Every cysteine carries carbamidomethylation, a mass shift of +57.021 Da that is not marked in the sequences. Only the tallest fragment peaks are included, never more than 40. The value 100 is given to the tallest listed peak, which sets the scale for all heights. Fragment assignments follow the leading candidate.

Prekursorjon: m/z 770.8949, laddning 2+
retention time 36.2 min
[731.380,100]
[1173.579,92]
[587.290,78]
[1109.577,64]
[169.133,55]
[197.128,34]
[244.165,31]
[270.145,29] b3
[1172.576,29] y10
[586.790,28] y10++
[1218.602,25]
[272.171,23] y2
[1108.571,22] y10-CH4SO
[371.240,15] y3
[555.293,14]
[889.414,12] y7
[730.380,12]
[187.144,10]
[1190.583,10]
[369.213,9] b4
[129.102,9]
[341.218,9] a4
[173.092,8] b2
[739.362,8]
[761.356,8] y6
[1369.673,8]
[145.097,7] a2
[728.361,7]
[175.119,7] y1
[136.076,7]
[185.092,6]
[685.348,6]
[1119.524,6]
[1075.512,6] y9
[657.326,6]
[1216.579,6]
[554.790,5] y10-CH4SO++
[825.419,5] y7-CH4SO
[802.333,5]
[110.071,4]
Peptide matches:
#1 TAPVPSVQM[Oxidation]QDVPR (secure)
Mods: oxidation on M9 | Formula: C65H109N19O22S | Precursor mass error: +2.4 ppm | Intensity explained: 27% | Bonds covered: 9 of 13 | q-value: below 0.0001 | Protein match: histone deacetylase (SMACR_01503, A0A8S8ZF22) | Precursor neutral mass: 1539.775 Da | Order not fixed by the main ion series: T1-A2, S6-V7, M9-D11

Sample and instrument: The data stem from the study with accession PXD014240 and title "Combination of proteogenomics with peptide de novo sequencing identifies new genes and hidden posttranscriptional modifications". The biological material was derived from Sordaria macrospora. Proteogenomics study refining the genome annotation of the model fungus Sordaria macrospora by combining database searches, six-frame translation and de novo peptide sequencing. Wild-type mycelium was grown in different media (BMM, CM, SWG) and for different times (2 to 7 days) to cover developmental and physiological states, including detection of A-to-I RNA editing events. The sample: strain: R19027 (wild type); genotype: wild type; genome: PRJNA391581; material: mycelium; time: 7 days; medium: BMM liquid medium; method: trypsin digestion, pH 8. The digesting enzyme was trypsin.